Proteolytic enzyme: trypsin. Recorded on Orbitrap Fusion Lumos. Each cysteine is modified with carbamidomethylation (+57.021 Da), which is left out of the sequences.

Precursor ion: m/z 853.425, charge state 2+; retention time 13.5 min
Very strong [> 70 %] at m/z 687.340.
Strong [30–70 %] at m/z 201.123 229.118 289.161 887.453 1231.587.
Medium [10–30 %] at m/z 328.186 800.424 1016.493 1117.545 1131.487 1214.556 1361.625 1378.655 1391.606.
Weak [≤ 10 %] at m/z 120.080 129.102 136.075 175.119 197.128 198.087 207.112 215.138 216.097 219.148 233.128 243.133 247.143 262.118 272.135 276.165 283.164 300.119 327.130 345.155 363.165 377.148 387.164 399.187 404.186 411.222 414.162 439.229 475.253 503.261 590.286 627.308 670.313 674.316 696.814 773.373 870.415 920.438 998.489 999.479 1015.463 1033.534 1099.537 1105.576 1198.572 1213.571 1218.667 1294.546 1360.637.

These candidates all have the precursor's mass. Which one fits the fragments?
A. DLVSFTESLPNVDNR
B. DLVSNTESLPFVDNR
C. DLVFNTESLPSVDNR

C, sequence DLVFNTESLPSVDNR. The b and y ions that match come to 7 for A, 7 for B and 15 for C.

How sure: firm
Fragment assignments:
120.080 → F immonium
175.119 → y_1
198.087 → int(NT-H2O)
201.123 → a_2
216.097 → int(NT)
219.148 → int(VF-CO)
229.118 → b_2
247.143 → int(VF)
262.118 → int(FN)
272.135 → y_2-NH3
289.161 → y_2
328.186 → b_3
345.155 → int(FNT-H2O)
363.165 → int(FNT)
387.164 → y_3-NH3
399.187 → int(PSVD)
404.186 → y_3
475.253 → b_4
503.261 → y_4
590.286 → y_5
670.313 → y_6-NH3
687.340 → y_6
800.424 → y_7
887.453 → y_8
998.489 → y_9-H2O
999.479 → y_9-NH3
1016.493 → y_9
1099.537 → b_10-NH3
1117.545 → y_10
1213.571 → y_11-H2O
1214.556 → y_11-NH3
1231.587 → y_11
1360.637 → y_12-H2O
1361.625 → y_12-NH3
1378.655 → y_12